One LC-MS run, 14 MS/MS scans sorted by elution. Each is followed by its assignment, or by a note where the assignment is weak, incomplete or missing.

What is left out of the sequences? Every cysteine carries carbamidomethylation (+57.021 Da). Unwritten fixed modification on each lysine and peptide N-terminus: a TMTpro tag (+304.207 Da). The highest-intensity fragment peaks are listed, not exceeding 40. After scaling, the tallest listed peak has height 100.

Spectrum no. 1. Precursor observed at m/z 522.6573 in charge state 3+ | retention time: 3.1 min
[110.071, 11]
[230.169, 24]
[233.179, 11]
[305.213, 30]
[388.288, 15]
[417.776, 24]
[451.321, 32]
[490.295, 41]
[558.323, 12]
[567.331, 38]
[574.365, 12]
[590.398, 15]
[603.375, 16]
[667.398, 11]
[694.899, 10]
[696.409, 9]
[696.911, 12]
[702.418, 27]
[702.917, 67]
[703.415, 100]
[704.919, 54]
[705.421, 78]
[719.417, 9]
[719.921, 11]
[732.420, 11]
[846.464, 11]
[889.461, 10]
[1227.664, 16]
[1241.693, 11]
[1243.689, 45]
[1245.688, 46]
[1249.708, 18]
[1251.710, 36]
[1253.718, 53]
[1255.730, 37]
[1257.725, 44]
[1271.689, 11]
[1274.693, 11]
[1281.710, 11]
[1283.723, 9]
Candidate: NALENIRK, very strong, 99%
Theoretical neutral mass: 1564.9546 Da
Explained intensity: 19%
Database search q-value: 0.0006
Observed mass: 1564.950 Da
Annotation: 451.321 (y1); 417.776 (y4++); 574.365 (y7++); 490.295 (b2); 603.375 (b3); 732.420 (b4); 846.464 (b5); 558.323 (b7++); 590.398 (y2-NH3); 305.213 (cleaved tag)

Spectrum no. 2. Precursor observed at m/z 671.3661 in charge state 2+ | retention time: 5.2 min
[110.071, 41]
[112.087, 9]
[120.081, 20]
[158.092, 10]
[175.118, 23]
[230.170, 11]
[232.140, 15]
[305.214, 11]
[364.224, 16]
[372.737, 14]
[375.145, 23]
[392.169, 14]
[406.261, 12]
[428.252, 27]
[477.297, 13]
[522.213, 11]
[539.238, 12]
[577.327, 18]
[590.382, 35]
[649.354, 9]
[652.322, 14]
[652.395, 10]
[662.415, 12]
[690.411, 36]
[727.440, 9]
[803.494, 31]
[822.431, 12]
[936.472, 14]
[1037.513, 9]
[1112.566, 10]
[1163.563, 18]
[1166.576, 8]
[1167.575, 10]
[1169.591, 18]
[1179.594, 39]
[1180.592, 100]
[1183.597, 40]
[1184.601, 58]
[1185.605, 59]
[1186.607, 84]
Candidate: TNGILFCGR, very strong, 99%
Theoretical neutral mass: 1340.7195 Da
Explained intensity: 32%
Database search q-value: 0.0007
Observed mass: 1340.718 Da
Annotation: 175.118 (y1); 232.140 (y2); 392.169 (y3); 539.238 (y4); 652.322 (y5); 822.431 (y7); 936.472 (y8); 406.261 (b1); 577.327 (b3); 690.411 (b4); 803.494 (b5); 158.092 (y1-NH3); 375.145 (y3-NH3); 522.213 (y4-NH3); 662.415 (a4); 112.087 (R-NH3 immonium); 120.081 (F immonium); 305.214 (cleaved tag)

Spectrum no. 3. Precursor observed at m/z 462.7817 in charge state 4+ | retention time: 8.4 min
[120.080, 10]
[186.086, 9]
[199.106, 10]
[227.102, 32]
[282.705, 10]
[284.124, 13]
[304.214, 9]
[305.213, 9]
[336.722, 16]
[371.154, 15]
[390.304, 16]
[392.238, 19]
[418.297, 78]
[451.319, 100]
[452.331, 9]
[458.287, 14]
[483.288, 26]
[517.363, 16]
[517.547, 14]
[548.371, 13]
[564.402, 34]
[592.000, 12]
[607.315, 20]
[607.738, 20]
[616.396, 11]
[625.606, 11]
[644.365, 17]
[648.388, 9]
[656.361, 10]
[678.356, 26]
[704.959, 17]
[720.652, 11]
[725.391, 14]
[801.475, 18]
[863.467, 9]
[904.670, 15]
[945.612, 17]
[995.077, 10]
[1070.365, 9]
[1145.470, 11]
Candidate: LPTGQISGPEIK, strong, 90%
Theoretical neutral mass: 1847.1013 Da
Explained intensity: 41%
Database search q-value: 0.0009
Observed mass: 1847.098 Da
Annotation: 451.319 (y1); 564.402 (y2); 282.705 (y2++); 418.297 (b1); 616.396 (b3); 801.475 (b5); 390.304 (a1); 284.124 (internal GPE); 371.154 (internal SGPE); 305.213 (cleaved tag)

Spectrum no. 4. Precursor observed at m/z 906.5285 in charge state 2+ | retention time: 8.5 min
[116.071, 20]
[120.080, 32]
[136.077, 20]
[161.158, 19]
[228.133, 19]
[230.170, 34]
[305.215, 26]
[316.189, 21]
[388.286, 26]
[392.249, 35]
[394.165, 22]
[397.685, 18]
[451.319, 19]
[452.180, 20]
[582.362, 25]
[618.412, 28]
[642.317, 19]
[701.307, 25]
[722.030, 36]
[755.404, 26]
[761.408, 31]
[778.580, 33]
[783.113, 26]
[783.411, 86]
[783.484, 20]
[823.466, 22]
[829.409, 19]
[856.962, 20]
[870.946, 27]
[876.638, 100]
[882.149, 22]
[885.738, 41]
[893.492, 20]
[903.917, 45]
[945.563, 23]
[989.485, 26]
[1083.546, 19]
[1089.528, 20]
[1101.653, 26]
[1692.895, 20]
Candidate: SILQQAGVEMK, strong, 90%
Theoretical neutral mass: 1811.0472 Da
Explained intensity: 16%
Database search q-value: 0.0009
Observed mass: 1811.042 Da
Annotation: 451.319 (y1); 582.362 (y2); 392.249 (b1); 618.412 (b3); 945.563 (b6); 1101.653 (b8); 305.215 (cleaved tag)

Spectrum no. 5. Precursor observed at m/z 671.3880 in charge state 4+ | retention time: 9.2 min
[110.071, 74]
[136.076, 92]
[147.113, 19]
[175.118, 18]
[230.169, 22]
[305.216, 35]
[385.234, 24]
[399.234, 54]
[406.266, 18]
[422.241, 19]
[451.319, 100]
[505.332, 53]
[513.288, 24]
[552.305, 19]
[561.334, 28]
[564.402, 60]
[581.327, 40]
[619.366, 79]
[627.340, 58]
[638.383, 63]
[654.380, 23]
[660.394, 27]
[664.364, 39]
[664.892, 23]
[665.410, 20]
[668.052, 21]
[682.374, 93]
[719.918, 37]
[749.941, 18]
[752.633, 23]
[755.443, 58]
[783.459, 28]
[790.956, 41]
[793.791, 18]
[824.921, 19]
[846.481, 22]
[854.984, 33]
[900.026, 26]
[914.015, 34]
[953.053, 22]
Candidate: TVPTGDLALRPGTVSGYEIK, strong, 90%
Theoretical neutral mass: 2681.5249 Da
Explained intensity: 29%
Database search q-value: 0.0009
Observed mass: 2681.523 Da
Annotation: 451.319 (y1); 564.402 (y2); 406.266 (b1); 505.332 (b2); 664.892 (b10++); 914.015 (b16++); 783.459 (b13-H2O++); 136.076 (Y immonium); 305.216 (cleaved tag)

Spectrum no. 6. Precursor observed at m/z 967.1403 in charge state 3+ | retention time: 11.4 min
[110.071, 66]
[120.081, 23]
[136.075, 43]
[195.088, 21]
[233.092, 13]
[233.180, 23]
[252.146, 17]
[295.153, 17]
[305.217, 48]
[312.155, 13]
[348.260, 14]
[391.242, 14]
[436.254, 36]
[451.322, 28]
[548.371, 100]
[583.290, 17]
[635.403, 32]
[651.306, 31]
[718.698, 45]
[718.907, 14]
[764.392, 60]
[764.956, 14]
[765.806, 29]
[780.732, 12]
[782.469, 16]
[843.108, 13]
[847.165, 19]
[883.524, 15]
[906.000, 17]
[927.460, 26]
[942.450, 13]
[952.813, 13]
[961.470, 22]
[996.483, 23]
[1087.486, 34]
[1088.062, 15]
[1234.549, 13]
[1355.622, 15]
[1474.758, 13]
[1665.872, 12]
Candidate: GECLYCFVTLCDGHTFSPK, very strong, 99%
Theoretical neutral mass: 2898.4000 Da
Explained intensity: 58%
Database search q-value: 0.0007
Observed mass: 2898.399 Da
Annotation: 451.322 (y1); 548.371 (y2); 635.403 (y3); 782.469 (y4); 883.524 (y5); 1665.872 (y12); 651.306 (b3); 764.392 (b4); 927.460 (b5); 1087.486 (b6); 1234.549 (b7); 961.470 (precursor-NH3+++); 195.088 (internal GH); 110.071 (H immonium); 120.081 (F immonium); 136.075 (Y immonium); 305.217 (cleaved tag)

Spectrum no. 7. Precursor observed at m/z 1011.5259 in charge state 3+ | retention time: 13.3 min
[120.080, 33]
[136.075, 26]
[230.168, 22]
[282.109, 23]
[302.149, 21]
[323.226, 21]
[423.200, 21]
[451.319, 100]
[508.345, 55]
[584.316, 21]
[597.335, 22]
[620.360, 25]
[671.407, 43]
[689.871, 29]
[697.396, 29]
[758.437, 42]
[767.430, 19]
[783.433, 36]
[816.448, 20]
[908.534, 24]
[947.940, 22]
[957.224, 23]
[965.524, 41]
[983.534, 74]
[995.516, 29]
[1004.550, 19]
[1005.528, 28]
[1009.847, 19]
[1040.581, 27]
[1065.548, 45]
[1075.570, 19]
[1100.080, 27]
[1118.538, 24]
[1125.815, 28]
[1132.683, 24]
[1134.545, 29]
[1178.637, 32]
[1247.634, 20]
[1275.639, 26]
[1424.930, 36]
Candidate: VSEYSLPSDATGPFVLSGYSGYK, strong, 90%
Theoretical neutral mass: 3031.5676 Da
Explained intensity: 45%
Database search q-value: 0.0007
Observed mass: 3031.556 Da
Annotation: 451.319 (y1); 671.407 (y3); 758.437 (y4); 1065.548 (y7); 1178.637 (y8); 620.360 (b3); 783.433 (b4); 983.534 (b6); 965.524 (b6-H2O); 1005.528 (precursor-H2O+++); 302.149 (internal GPF); 120.080 (F immonium); 136.075 (Y immonium)

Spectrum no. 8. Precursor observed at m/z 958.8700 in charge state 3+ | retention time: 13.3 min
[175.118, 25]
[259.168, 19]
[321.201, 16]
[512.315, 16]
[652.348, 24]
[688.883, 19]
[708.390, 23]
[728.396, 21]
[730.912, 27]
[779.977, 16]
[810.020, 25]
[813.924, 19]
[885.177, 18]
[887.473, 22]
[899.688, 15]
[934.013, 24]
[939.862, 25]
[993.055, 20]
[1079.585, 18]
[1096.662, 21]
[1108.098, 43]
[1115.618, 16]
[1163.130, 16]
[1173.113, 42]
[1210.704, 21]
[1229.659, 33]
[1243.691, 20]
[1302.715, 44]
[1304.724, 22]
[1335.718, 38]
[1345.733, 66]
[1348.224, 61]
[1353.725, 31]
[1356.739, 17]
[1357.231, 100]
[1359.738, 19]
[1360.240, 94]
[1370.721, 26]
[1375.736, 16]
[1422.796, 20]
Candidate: LLEGEENRITIPVQTFSNLQIR, weak, 60%
Observed mass: 2873.588 Da
Annotation: 175.118 (y1); 1302.715 (y11); 708.390 (y12++); 1079.585 (y18++); 1108.098 (y19++); 512.315 (y4-NH3)

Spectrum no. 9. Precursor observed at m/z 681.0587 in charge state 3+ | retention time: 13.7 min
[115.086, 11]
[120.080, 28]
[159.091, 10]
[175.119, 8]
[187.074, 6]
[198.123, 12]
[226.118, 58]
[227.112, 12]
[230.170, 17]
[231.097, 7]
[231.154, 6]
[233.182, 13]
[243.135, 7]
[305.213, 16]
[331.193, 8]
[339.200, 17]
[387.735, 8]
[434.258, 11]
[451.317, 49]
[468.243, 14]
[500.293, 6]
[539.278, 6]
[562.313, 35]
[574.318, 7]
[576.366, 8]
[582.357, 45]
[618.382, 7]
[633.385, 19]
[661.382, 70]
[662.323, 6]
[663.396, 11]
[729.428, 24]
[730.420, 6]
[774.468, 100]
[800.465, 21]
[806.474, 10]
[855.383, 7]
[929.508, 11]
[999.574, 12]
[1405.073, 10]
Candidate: EQVLPQLEAFMK, very strong, 99%
Theoretical neutral mass: 2040.1575 Da
Explained intensity: 75%
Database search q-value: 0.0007
Observed mass: 2040.154 Da
Annotation: 451.317 (y1); 582.357 (y2); 729.428 (y3); 800.465 (y4); 929.508 (y5); 434.258 (b1); 562.313 (b2); 661.382 (b3); 774.468 (b4); 999.574 (b6); 633.385 (a3); 198.123 (internal PQ-CO); 226.118 (internal PQ); 243.135 (internal LE); 339.200 (internal LPQ); 468.243 (internal PQLE); 539.278 (internal PQLEA); 120.080 (F immonium); 305.213 (cleaved tag)

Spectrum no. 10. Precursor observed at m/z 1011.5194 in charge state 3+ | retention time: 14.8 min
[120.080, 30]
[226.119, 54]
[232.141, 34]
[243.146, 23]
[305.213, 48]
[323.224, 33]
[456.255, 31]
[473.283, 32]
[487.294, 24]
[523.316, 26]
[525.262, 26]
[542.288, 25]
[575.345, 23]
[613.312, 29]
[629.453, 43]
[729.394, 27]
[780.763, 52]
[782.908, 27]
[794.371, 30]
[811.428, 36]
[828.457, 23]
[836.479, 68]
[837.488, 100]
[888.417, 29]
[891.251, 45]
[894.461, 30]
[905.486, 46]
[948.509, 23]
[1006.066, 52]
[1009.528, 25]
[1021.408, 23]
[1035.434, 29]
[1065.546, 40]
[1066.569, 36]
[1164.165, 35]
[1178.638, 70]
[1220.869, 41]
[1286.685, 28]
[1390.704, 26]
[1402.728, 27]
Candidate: AFSLNPQQSEFATELGYQMILQGR, strong, 90%
Theoretical neutral mass: 3031.5398 Da
Explained intensity: 30%
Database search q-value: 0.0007
Observed mass: 3031.536 Da
Annotation: 232.141 (y2); 473.283 (y4); 1065.546 (y9); 1178.638 (y10); 523.316 (b2); 837.488 (b5); 456.255 (y4-NH3); 1390.704 (y12-H2O); 120.080 (F immonium); 305.213 (cleaved tag)

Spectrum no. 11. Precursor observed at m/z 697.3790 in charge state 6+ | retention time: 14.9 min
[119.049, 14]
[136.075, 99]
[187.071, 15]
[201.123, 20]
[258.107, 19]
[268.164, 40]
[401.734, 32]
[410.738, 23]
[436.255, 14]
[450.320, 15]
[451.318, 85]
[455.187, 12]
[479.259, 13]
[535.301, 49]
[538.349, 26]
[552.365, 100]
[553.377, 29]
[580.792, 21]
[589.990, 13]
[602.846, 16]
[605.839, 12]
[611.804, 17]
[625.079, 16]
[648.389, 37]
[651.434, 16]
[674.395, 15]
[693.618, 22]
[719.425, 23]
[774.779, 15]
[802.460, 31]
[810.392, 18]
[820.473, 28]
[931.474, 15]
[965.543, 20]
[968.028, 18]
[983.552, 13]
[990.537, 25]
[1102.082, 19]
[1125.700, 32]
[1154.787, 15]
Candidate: TELATYPGIIVSNICPGPVQSNIVENSLAGEVTK, weak, 60%
Observed mass: 4178.230 Da
Annotation: 451.318 (y1); 552.365 (y2); 651.434 (y3); 535.301 (b2); 648.389 (b3); 719.425 (b4); 820.473 (b5); 410.738 (y5-NH3++); 602.846 (y9-H2O++); 802.460 (b5-H2O); 187.071 (internal GE); 201.123 (internal SL); 258.107 (internal AGE); 268.164 (internal PGI); 479.259 (internal PGPVQ); 136.075 (Y immonium)

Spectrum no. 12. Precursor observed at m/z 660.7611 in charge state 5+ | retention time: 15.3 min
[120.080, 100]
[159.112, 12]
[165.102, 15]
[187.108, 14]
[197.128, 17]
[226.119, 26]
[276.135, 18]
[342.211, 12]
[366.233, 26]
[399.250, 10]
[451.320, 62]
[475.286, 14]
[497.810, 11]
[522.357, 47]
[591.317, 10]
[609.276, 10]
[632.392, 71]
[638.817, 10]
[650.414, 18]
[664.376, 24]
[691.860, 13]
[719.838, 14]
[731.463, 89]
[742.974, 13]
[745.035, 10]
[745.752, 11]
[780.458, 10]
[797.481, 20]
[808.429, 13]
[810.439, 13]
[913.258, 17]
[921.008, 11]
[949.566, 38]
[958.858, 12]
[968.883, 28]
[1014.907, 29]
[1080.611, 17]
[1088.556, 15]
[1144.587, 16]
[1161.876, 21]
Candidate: VIDVFAMPQSGTGVSVEAVDPVFQAK, strong, 90%
Theoretical neutral mass: 3298.7768 Da
Explained intensity: 61%
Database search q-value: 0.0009
Observed mass: 3298.769 Da
Annotation: 451.320 (y1); 522.357 (y2); 650.414 (y3); 797.481 (y4); 399.250 (y4++); 632.392 (b3); 731.463 (b4); 949.566 (b6); 1080.611 (b7); 780.458 (y4-NH3); 159.112 (internal VS-CO); 187.108 (internal VS); 197.128 (internal PV); 226.119 (internal PQ); 276.135 (internal FQ); 120.080 (F immonium)

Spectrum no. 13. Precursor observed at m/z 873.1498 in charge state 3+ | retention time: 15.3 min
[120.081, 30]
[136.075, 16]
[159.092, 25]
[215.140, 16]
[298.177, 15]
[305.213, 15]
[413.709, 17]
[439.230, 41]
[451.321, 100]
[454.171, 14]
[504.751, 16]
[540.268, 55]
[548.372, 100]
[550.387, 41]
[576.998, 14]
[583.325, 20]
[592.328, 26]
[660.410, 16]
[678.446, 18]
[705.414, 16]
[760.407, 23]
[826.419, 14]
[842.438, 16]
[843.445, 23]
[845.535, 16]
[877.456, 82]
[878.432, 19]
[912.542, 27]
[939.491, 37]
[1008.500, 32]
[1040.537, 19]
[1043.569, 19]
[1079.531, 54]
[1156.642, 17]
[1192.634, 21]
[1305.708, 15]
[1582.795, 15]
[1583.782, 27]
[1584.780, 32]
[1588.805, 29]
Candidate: EGTIGDMAILGITESFQVK, very strong, 99%
Theoretical neutral mass: 2616.4330 Da
Explained intensity: 43%
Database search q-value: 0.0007
Observed mass: 2616.428 Da
Annotation: 451.321 (y1); 550.387 (y2); 678.446 (y3); 912.542 (y5); 592.328 (b3); 705.414 (b4); 877.456 (b6); 1008.500 (b7); 1079.531 (b8); 1192.634 (b9); 1305.708 (b10); 215.140 (internal TI); 120.081 (F immonium); 305.213 (cleaved tag)

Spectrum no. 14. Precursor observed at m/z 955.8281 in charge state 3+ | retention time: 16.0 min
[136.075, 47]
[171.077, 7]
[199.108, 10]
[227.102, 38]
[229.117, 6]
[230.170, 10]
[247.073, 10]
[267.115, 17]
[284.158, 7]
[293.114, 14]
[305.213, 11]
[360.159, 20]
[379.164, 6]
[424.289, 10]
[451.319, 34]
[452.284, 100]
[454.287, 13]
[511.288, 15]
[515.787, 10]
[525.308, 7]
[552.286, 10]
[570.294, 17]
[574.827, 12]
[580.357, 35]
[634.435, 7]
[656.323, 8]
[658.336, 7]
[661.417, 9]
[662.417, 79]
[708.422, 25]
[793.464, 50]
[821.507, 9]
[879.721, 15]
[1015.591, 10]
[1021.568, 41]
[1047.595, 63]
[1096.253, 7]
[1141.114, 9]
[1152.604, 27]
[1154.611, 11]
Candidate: FPLMLDMYELCTPELQEK, very strong, 99%
Theoretical neutral mass: 2864.4659 Da
Explained intensity: 80%
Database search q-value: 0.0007
Observed mass: 2864.462 Da
Annotation: 451.319 (y1); 580.357 (y2); 708.422 (y3); 821.507 (y4); 1047.595 (y6); 574.827 (y7++); 452.284 (b1); 662.417 (b3); 793.464 (b4); 1021.568 (b6); 1152.604 (b7); 515.787 (y6-NH3++); 424.289 (a1); 634.435 (a3); 199.108 (internal TP); 227.102 (internal PE); 229.117 (internal LD); 247.073 (internal DM); 293.114 (internal YE); 360.159 (internal MLD); 570.294 (internal PLMLD); 136.075 (Y immonium); 305.213 (cleaved tag)

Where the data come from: Sampled organism(s): Homo sapiens. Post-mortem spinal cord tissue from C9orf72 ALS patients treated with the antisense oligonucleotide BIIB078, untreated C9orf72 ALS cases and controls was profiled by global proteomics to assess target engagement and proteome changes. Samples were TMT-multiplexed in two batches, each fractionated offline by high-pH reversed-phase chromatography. Cleaved with trypsin. The spectra come from Orbitrap Astral, and fragmentation was by HCD.